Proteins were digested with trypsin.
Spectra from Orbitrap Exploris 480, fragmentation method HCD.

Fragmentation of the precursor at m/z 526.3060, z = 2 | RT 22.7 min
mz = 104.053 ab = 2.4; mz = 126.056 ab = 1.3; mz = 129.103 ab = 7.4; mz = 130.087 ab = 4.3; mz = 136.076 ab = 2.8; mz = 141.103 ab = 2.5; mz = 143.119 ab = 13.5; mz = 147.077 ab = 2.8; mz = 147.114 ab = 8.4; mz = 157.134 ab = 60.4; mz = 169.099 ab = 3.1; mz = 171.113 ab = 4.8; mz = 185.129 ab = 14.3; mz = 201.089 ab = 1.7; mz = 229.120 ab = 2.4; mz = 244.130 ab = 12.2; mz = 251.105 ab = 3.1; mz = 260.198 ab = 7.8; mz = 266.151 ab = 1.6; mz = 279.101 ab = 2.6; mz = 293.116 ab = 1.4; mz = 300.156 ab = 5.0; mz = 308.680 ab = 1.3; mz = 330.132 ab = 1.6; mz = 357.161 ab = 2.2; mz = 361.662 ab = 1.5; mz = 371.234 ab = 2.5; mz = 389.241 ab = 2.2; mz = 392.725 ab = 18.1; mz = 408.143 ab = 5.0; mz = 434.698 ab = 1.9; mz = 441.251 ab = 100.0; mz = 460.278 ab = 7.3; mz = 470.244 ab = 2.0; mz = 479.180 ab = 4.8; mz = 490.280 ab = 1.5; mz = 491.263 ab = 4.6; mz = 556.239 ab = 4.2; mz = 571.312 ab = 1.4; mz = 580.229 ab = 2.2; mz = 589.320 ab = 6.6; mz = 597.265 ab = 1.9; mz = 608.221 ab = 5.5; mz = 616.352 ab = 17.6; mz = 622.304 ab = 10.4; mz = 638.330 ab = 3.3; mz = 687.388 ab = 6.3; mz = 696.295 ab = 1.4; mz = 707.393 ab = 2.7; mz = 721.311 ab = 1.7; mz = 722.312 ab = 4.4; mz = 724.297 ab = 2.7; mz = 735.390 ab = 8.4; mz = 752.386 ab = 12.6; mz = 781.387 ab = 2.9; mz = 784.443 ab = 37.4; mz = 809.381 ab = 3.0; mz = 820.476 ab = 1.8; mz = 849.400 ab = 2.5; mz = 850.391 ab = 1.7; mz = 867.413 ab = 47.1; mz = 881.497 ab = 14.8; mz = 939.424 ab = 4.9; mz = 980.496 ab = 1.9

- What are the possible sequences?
  GLPPAPQMIK
Estimated probability: 99%

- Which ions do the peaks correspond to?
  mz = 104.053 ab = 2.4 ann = M immonium; mz = 126.056 ab = 1.3 ann = ?; mz = 129.103 ab = 7.4 ann = y1-H2O; mz = 130.087 ab = 4.3 ann = y1-NH3; mz = 136.076 ab = 2.8 ann = ?; mz = 141.103 ab = 2.5 ann = int(PA-CO); mz = 143.119 ab = 13.5 ann = a2; mz = 147.077 ab = 2.8 ann = ?; mz = 147.114 ab = 8.4 ann = y1; mz = 157.134 ab = 60.4 ann = ?; mz = 169.099 ab = 3.1 ann = int(PA); mz = 171.113 ab = 4.8 ann = b2; mz = 185.129 ab = 14.3 ann = ?; mz = 201.089 ab = 1.7 ann = ?; mz = 229.120 ab = 2.4 ann = ?; mz = 244.130 ab = 12.2 ann = ?; mz = 251.105 ab = 3.1 ann = ?; mz = 260.198 ab = 7.8 ann = y2; mz = 266.151 ab = 1.6 ann = int(PPA); mz = 279.101 ab = 2.6 ann = ?; mz = 293.116 ab = 1.4 ann = ?; mz = 300.156 ab = 5.0 ann = ?; mz = 308.680 ab = 1.3 ann = y5++; mz = 330.132 ab = 1.6 ann = ?; mz = 357.161 ab = 2.2 ann = int(PQM); mz = 361.662 ab = 1.5 ann = ?; mz = 371.234 ab = 2.5 ann = ?; mz = 389.241 ab = 2.2 ann = ?; mz = 392.725 ab = 18.1 ann = y7++; mz = 408.143 ab = 5.0 ann = ?; mz = 434.698 ab = 1.9 ann = ?; mz = 441.251 ab = 100.0 ann = y8++; mz = 460.278 ab = 7.3 ann = ?; mz = 470.244 ab = 2.0 ann = int(PQMI); mz = 479.180 ab = 4.8 ann = ?; mz = 490.280 ab = 1.5 ann = ?; mz = 491.263 ab = 4.6 ann = int(PPAPQ); mz = 556.239 ab = 4.2 ann = ?; mz = 571.312 ab = 1.4 ann = ?; mz = 580.229 ab = 2.2 ann = ?; mz = 589.320 ab = 6.6 ann = ?; mz = 597.265 ab = 1.9 ann = ?; mz = 608.221 ab = 5.5 ann = ?; mz = 616.352 ab = 17.6 ann = y5; mz = 622.304 ab = 10.4 ann = int(PPAPQM); mz = 638.330 ab = 3.3 ann = ?; mz = 687.388 ab = 6.3 ann = y6; mz = 696.295 ab = 1.4 ann = ?; mz = 707.393 ab = 2.7 ann = ?; mz = 721.311 ab = 1.7 ann = ?; mz = 722.312 ab = 4.4 ann = ?; mz = 724.297 ab = 2.7 ann = ?; mz = 735.390 ab = 8.4 ann = ?; mz = 752.386 ab = 12.6 ann = ?; mz = 781.387 ab = 2.9 ann = ?; mz = 784.443 ab = 37.4 ann = y7; mz = 809.381 ab = 3.0 ann = ?; mz = 820.476 ab = 1.8 ann = ?; mz = 849.400 ab = 2.5 ann = ?; mz = 850.391 ab = 1.7 ann = ?; mz = 867.413 ab = 47.1 ann = ?; mz = 881.497 ab = 14.8 ann = y8; mz = 939.424 ab = 4.9 ann = ?; mz = 980.496 ab = 1.9 ann = ?

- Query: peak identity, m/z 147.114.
  The ion at m/z 147.114 is y1, corresponding to the last residue (K), charge 1+.

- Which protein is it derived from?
  Dissimilatory-type sulfite reductase subunit alpha (dsrA, A0A6N7IRH1, Desulfofundulus thermobenzoicus), residues 431 to 440; the same sequence is also encoded elsewhere (other genes: 1).

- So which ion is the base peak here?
  m/z: 441.251 | Ion: y8++ | Description: the last 8 residues (PPAPQMIK), charge 2+